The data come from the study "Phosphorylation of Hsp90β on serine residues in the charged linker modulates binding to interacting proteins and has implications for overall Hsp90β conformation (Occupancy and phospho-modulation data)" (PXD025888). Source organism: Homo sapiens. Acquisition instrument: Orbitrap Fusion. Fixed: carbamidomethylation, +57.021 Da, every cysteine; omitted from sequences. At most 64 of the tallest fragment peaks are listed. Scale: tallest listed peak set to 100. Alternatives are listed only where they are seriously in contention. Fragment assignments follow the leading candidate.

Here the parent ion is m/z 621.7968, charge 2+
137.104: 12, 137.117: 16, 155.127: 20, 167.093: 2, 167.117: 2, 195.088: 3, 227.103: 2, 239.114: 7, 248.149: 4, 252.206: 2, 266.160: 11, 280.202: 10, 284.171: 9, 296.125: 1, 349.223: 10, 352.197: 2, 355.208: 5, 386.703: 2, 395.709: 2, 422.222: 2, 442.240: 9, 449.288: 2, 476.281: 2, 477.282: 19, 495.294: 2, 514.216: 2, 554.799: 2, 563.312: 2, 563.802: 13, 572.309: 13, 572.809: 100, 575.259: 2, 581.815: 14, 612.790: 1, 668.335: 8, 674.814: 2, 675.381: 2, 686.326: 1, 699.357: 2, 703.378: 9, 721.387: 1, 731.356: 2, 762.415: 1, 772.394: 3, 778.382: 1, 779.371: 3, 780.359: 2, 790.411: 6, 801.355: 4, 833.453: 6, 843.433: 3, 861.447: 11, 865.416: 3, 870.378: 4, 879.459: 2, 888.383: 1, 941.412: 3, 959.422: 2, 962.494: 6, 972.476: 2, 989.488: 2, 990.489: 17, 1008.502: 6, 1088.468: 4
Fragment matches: {"parent-H3PO4++": 572.81, "y1+": 155.13, "b4-H3PO4+": 477.28, "b9-H3PO4+": 990.49, "y1-H2O+": 137.12, "y2-H2O+": 266.16, "b8-H3PO4+": 861.45, "b2+": 280.20, "b3-H3PO4+": 349.22, "y4+": 442.24, "b6-H3PO4+": 703.38, "y2+": 284.17, "y6+": 668.34, "b7-H3PO4+": 790.41, "y3+": 355.21, "b7-H2O+": 870.38, "b9+": 1088.47, "b6+": 801.36, "y7-NH3+": 779.37, "b8-H2O+": 941.41, "y8-H3PO4+": 865.42, "b6-H3PO4++": 352.20, "b4+": 575.26, "b8+": 959.42, "int PESAE": 514.22, "a2+": 252.21, "b7-H3PO4++": 395.71, "int PE": 227.10, "parent-H2O++": 612.79, "y7-H2O+": 778.38, "b7+": 888.38}
ID: R[Label:13C(6)15N(4)]LS[Phospho]QPESAEK[Label:13C(6)15N(2)]
ID confidence: firm, 99%
PTMs: a heavy SILAC label on R1, phosphorylation on S3 and a heavy SILAC label on K10 | Formula: C35[13C]12H82N9[15N]6O21P | Calculated monoisotopic mass: 1241.5772 Da | Precursor mass error: +1.5 ppm | Intensity explained: 70% | Precursor neutral mass: 1241.579 Da | Residues whose order the peaks leave open: R1-L2, S3-Q4, P5-E6